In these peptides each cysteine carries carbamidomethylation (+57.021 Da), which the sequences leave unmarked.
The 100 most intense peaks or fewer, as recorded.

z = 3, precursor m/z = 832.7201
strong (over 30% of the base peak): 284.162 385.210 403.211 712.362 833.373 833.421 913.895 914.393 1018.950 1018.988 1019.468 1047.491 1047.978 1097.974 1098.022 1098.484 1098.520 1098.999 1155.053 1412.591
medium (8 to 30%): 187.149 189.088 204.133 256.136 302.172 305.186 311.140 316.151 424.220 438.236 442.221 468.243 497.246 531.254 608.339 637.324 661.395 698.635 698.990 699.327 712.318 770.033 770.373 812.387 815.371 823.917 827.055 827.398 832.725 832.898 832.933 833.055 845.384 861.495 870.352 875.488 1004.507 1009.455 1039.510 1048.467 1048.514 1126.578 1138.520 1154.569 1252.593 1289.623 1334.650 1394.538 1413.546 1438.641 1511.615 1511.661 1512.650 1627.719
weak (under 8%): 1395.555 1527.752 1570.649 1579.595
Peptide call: STLTGPLSLDVCNECHPFYTGK (0.99)
Mods: only the fixed ones
Chemical formula: C108H166N28O36S2
Precursor mass error: -3.1 ppm
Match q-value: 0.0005
Protein match: Large ribosomal subunit protein bL31 (rpmE, A0A9Q4A0Z6)
Residues: 26-47
Taxon: Pseudomonas syringae
Observed mass: 2495.138 Da
Order not fixed by the main ion series: S1-T2, P6-L7, S8-D10, C12-N13, C15-H16, P17-F18, G21-K22
Assignments: b2 (189.088); y2 (204.133); b3-18 (284.162); b3 (302.172); y3 (305.186); internal-SLD (316.151); b4-18 (385.210); b4 (403.211); b5-18 (442.221); y4 (468.243); y6 (712.362); y20^3 (770.033); y20^3 isotope (770.373); precursor-17^3 (827.055); precursor^3 (832.725); precursor^3 isotope (833.055); y15^2 (913.895); y15^2 isotope (914.393); y8 (1009.455); y17^2 (1018.950); y18^2 (1047.491); y19^2 (1098.022); y19^2 isotope (1098.520); y9 (1138.520); y11-18 (1394.538); y11 (1412.591); y12 (1511.661)

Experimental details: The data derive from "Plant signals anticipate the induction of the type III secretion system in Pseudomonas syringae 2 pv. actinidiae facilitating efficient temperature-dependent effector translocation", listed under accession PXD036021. Biological source: Pseudomonas syringae. The sample: material: culture supernatant (secretome); medium: hrp-inducing minimal medium (HIM). The proteins had been digested by trypsin. Instrument of acquisition: TripleTOF 5600.